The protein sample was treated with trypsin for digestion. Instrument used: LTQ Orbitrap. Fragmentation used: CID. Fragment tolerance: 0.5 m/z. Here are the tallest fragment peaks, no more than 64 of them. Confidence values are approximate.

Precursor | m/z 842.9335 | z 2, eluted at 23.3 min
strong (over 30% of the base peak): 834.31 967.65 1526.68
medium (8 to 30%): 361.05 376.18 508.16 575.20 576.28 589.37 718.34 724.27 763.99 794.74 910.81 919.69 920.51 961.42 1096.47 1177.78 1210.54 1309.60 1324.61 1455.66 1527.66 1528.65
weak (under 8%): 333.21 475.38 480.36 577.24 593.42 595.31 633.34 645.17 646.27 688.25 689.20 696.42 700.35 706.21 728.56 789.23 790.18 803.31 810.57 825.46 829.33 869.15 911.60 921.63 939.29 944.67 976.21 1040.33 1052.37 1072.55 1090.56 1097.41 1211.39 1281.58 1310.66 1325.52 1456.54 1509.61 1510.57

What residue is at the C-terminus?
Lysine, written K.

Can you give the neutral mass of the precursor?
1683.852 Da, obtained as 2 × (m/z − 1.00728).

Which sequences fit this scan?
(tmt)-MFSENEENVK(tmt) (99%)

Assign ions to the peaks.
a1 333.21; b1 361.05; y1 376.18; y2 475.38; a2 480.36; b2 508.16; y3 589.37; b3 595.31; a4 696.42; y4-H2O 700.35; b4-H2O 706.21; y4 718.34; b4 724.27; y5-H2O 829.33; prec-H2O++ 834.31; y6 961.42; y7-H2O 1072.55; y7 1090.56; b7 1096.47; b7 isotope 1097.41; b8 1210.54; b8 isotope 1211.39; a9 1281.58; b9 1309.60; b9 isotope 1310.66; y9 1324.61; y9 isotope 1325.52

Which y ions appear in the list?
y1, y2, y3, y4, y6, y7 and y9.